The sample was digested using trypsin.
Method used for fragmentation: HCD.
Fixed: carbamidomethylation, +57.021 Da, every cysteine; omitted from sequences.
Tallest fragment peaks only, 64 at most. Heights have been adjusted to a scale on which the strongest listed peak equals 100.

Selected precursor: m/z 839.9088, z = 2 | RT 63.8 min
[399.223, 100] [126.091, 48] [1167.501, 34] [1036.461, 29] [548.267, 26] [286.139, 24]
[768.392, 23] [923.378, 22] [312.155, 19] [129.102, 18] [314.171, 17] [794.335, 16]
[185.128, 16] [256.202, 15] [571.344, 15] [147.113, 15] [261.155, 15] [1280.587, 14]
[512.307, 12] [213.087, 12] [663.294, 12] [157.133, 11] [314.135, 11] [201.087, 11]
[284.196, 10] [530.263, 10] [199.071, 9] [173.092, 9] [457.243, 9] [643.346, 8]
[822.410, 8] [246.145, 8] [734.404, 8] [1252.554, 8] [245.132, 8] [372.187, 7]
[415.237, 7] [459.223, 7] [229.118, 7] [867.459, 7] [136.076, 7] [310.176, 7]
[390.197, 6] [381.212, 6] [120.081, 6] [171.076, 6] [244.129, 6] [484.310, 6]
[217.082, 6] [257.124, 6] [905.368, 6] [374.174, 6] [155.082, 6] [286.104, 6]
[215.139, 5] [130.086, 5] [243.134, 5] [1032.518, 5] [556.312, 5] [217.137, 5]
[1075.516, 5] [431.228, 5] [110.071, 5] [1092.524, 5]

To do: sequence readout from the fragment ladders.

The neutral mass of the precursor (m/z 839.9088, 2+) is 1677.803 Da.

y series read C-terminus first; origin at water plus a proton (19.018):
y1 147.113: +128.095 = K
y2 261.155: +114.042 = N
y3 390.197: +129.042 = E
y5 548.267: +158.070 = a gap that may be A + S, or G + T (this step gives no order)
y6 663.294: +115.027 = D
y7 794.335: +131.041 = M
y8 923.378: +129.043 = E
y9 1036.461: +113.083 = L/I
y10 1167.501: +131.040 = M
y11 1280.587: +113.086 = L/I
How far from the last y ion to MH+? 398.22 = a gap of unknown composition

In the b series, reading runs from the N-terminus and begins at a proton (1.007):
b? 399.223: +398.216 = a gap of unknown composition
b? 512.307: +113.084 = L/I
b? 643.346: +131.039 = M

That gives (398.216 Da)LMLEMD(158.070 Da)ENK; these steps do not settle the rest. I and L are not distinguished.

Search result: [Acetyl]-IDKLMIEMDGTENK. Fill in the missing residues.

The gap of 398.216 is [Acetyl]-IDK, calculated 398.217.
The gap of 158.070 is GT, calculated 158.069.
Its calculated mass is 1677.795 Da, and the precursor gives 1677.803.

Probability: 0.98
Interpreted peaks:
| m/z | ion |
|---|---|
| 129.102 | y1-H2O |
| 130.086 | y1-NH3 |
| 147.113 | y1 |
| 217.137 | internal-LM-CO |
| 243.134 | a2 |
| 244.129 | y2-NH3 |
| 245.132 | internal-LM |
| 261.155 | y2 |
| 372.187 | y3-H2O |
| 374.174 | internal-MIE |
| 381.212 | b3-H2O |
| 390.197 | y3 |
| 399.223 | b3 |
| 484.310 | a4 |
| 512.307 | b4 |
| 548.267 | y5 |
| 643.346 | b5 |
| 663.294 | y6 |
| 794.335 | y7 |
| 867.459 | b7-H2O |
| 905.368 | y8-H2O |
| 923.378 | y8 |
| 1036.461 | y9 |
| 1167.501 | y10 |
| 1280.587 | y11 |